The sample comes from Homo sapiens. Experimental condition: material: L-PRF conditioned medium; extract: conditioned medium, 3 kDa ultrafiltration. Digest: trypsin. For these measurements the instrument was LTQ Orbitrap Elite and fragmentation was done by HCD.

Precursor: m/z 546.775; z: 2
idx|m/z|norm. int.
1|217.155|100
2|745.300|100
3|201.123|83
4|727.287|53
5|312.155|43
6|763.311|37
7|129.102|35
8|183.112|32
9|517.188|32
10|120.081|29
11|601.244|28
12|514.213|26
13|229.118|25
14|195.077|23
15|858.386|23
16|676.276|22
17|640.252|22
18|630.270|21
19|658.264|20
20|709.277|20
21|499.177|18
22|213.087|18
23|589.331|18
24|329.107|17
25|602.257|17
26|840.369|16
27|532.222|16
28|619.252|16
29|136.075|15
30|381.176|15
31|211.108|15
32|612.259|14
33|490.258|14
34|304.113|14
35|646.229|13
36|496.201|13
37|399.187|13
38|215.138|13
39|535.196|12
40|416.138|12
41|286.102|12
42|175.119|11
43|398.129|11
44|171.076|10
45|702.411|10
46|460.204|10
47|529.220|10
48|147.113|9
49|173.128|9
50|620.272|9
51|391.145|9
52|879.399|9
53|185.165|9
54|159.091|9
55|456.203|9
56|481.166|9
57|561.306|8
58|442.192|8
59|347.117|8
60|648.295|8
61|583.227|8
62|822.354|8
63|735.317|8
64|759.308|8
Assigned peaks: 217.16 = y2, 229.12 = b2, 532.22 = b5, 619.25 = b6, 676.28 = b7, 763.31 = b8, 211.11 = b2-H2O, 312.16 = b3-H2O, 399.19 = b4-H2O, 514.21 = b5-H2O, 601.24 = b6-H2O, 658.26 = b7-H2O, 745.30 = b8-H2O, 858.39 = b9-H2O, 201.12 = a2, 735.32 = a8, 286.10 = internal-TSD-H2O, 304.11 = internal-TSD, 347.12 = internal-SDSG, 391.15 = internal-TSDS
Sequence: EVTSDSGSIVV
Match confidence: 99%
PTMs: none | Molecular formula: C45H77N11O20 | Cleavages seen: 6 of 10 | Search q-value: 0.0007 | From protein: Fibronectin (FN1, P02751) | Residues: 1130-1140 | Precursor neutral mass: 1091.535 Da | Specificity: one end was not made by the enzyme